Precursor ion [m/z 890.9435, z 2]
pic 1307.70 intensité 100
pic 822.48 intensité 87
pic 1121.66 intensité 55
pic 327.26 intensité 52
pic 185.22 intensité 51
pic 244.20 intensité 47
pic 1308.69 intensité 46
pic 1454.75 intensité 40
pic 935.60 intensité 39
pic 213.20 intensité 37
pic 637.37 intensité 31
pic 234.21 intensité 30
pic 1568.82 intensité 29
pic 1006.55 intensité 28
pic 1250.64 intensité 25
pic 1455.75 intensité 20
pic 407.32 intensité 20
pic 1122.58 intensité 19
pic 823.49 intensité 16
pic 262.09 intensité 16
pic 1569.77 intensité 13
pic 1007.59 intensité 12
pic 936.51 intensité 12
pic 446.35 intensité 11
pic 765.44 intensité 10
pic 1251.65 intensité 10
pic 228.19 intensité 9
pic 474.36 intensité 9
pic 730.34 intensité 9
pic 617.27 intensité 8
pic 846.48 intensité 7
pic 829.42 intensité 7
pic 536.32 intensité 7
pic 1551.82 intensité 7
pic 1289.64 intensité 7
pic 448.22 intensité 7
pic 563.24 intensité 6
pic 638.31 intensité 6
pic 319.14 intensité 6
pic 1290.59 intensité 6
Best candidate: VINFGEDALGQTEYPK, probability 99%
PTMs: none | Formula: C80H121N19O27 | Intensity explained: 90% | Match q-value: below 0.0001 | Taxon: Nitrosopumilus maritimus | Order taken from the database: V1-I2, P15-K16
Peak assignments:
mz,ion
244.20,y2
407.32,y3
536.32,y4
637.37,y5
765.44,y6
822.48,y7
935.60,y8
1006.55,y9
1121.66,y10
1250.64,y11
1307.70,y12
1454.75,y13
1568.82,y14
213.20,b2
327.26,b3
474.36,b4
846.48,b8
1289.64,y12-H2O
1551.82,y14-NH3
829.42,b8-NH3
185.22,a2
446.35,a4
638.31,y5 iso1
823.49,y7 iso1
936.51,y8 iso1
1007.59,y9 iso1
1122.58,y10 iso1
1251.65,y11 iso1
1308.69,y12 iso1
1455.75,y13 iso1
1569.77,y14 iso1

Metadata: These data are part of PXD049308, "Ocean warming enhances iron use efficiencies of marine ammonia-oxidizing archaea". The sample material stems from Nitrosopumilus maritimus SCM1. Experimental condition: strain: SCM1; material: whole cells; medium: trace metal clean medium with 1 mM ammonia. Digest: trypsin. Instrument used: Orbitrap Fusion. Fragment m/z values are accurate only to about 0.5.